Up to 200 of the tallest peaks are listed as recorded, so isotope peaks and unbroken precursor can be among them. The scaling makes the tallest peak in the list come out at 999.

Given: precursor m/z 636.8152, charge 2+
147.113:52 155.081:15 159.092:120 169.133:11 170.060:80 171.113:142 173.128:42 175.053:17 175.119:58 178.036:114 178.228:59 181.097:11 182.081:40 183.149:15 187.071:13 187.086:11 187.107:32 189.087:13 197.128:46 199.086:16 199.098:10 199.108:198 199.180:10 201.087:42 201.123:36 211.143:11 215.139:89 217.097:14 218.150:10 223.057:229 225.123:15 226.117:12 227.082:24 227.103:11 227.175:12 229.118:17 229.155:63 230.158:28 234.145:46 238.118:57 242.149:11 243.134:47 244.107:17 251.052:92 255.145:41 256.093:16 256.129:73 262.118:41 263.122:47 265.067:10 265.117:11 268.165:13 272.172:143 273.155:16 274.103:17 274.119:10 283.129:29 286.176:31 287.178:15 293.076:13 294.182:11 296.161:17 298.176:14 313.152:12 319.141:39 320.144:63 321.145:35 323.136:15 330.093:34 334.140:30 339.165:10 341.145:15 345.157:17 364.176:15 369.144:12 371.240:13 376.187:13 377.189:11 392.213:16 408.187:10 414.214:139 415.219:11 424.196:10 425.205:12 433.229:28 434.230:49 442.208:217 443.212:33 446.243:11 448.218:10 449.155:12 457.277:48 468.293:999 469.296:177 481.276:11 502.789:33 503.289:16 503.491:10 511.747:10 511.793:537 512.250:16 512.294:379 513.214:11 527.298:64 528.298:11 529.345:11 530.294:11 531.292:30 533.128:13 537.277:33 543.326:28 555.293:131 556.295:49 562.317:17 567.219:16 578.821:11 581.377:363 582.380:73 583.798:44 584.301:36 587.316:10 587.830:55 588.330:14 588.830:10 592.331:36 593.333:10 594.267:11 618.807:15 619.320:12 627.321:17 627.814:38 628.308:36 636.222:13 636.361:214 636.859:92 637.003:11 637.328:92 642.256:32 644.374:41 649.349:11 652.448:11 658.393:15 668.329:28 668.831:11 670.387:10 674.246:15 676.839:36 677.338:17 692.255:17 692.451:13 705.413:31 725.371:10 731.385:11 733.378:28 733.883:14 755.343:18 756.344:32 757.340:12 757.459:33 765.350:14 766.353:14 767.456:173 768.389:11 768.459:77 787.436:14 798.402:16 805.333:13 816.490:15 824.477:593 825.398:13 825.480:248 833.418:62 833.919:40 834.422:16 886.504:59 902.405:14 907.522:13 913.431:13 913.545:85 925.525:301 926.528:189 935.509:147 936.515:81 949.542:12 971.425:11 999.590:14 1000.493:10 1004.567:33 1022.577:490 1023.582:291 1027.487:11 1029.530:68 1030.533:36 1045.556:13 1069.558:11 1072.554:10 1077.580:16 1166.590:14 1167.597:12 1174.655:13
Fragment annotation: y1 +R at 175.119, y2 +P at 272.172, y3 +V at 371.240, y4 +P at 468.293, y5 +I at 581.377, y6 +W at 767.456, y7 +G at 824.477, y8 +T at 925.525, y9 +P at 1022.577, y9++ at 511.793, y10++ +T at 562.317, b2 +C[Methylthio]T at 251.052, b4 +PT at 449.155, b6 +GW at 692.255, b7 +I at 805.333, y2-NH3 at 255.145, y8-H2O at 907.522, y9-H2O at 1004.567, y9-H2O++ at 502.789, b3-H2O at 330.093, b6-H2O at 674.246, a2 at 223.057, precursor-H2O++ at 627.814, int(PV-CO) at 169.133, int(TP-CO) at 171.113, int(TP-H2O) at 181.097, int(IP-CO) at 183.149, int(PV) at 197.128, int(TP) at 199.108, int(IP) at 211.143, int(PTG-H2O) at 238.118, int(GW) at 244.107, int(PTG) at 256.129, int(PVP) at 294.182, int(TGW) at 345.157, int(PTGW) at 442.208, int(PTGWI) at 555.293, imm W at 159.092, y4 isotope at 469.296, y9-H2O++ isotope at 503.289, y9++ isotope at 512.294, y5 isotope at 582.380, y6 isotope at 768.459, y7 isotope at 825.480, y8 isotope at 926.528, y9 isotope at 1023.582
Top hit: C[Methylthio]TPTGWIPVPR
P(correct): 99%
PTMs: methylthio (MMTS) blocking on C1 | Chemical formula: C57H89N15O14S2 | Calculated monoisotopic mass: 1271.6155 Da | Explained intensity: 61% | Cleavages seen: 10 of 10 | Order taken from the database: none
Another precursor seems to contribute: ELAELWHNQEELLQR/3 at m/z 636.66, with b2 at 243.134, b4 at 443.212, y4 at 529.345, b5 at 556.295, y5 at 658.393, y6 at 787.436, y8 at 1029.530, y9 at 1166.590

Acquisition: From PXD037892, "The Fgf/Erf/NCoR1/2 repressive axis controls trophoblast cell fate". Sampled organism(s): Mus musculus. Sample details: strain: TSGFP trophoblast stem cell line; material: trophoblast stem cells; genotype: Tbl1x-3xFlag overexpression; treatment: PD0325901; dose: 3 µM; extract: anti-FLAG co-immunoprecipitation of nuclear extract, on-bead digest; method: Orbitrap Fusion Lumos. The proteins were cleaved with trypsin. The spectra were recorded with HCD fragmentation.